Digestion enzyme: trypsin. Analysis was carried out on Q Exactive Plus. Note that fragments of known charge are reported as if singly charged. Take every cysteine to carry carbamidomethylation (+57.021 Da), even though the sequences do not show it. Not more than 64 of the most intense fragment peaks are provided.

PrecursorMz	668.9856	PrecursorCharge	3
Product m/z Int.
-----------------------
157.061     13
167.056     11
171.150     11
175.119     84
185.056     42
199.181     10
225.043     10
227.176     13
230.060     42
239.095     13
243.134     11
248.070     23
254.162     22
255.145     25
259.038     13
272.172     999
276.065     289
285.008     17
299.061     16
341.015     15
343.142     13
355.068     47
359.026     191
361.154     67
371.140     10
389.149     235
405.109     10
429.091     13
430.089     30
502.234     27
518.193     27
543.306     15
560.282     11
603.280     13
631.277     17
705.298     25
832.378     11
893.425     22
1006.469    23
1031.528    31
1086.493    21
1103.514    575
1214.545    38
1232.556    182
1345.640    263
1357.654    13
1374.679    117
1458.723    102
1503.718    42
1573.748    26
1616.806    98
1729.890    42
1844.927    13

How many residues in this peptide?
Peptide length = 17 residues.

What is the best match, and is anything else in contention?
CDILEPGTLQGYDRDPR
Estimated confidence: very strong, 99%

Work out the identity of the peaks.
y1: 175.119
y2: 272.172
y4: 543.306
y8: 1006.469
y9++: 560.282
y12: 1374.679
y13: 1503.718
y14: 1616.806
y15: 1729.890
y16: 1844.927
b2: 276.065
b3: 389.149
b4: 502.234
b5: 631.277
y2-H2O: 254.162
y2-NH3: 255.145
y12-NH3: 1357.654
b3-H2O: 371.140
a2: 248.070
a3: 361.154
a5: 603.280
int. IL-CO: 199.181
int. IL: 227.176
int. LE: 243.134